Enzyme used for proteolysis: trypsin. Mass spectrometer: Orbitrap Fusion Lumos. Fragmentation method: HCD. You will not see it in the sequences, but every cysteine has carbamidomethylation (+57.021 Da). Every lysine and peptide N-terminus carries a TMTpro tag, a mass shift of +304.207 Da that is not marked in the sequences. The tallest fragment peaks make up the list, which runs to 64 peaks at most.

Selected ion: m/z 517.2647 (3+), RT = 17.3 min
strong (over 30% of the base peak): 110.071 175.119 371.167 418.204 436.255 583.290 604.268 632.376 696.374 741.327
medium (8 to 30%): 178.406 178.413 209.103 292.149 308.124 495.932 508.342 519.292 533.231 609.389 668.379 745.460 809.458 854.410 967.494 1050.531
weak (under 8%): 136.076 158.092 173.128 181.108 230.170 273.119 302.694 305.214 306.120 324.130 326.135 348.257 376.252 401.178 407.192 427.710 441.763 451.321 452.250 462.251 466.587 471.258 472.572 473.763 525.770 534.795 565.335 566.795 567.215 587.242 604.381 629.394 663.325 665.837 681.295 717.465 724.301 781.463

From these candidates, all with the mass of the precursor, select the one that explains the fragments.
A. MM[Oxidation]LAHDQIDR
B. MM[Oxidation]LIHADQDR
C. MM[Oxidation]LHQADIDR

It is B, MM[Oxidation]LIHADQDR.

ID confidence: 90%
Close rivals: M[Oxidation]MLIHADQDR, probability 5%
Fragment matches for the first candidate:
110.071  imm(H)
158.092  y1-NH3
175.119  y1
181.108  int HA-CO
209.103  int HA
273.119  y2-NH3
305.214  whole tag
324.130  int HAD
371.167  y6(2+)
401.178  y3-NH3
418.204  y3
427.710  y7(2+)
436.255  b1
473.763  b5(2+)
495.932  precursor-CH4SO(3+)
519.292  b2-CH4SO
533.231  y4
566.795  b7(2+)
583.290  b2
587.242  y5-NH3
604.268  y5
632.376  b3-CH4SO
668.379  a3
696.374  b3
724.301  y6-NH3
741.327  y6
745.460  b4-CH4SO
781.463  a4
809.458  b4
854.410  y7
967.494  y8
1050.531  y9-CH4SO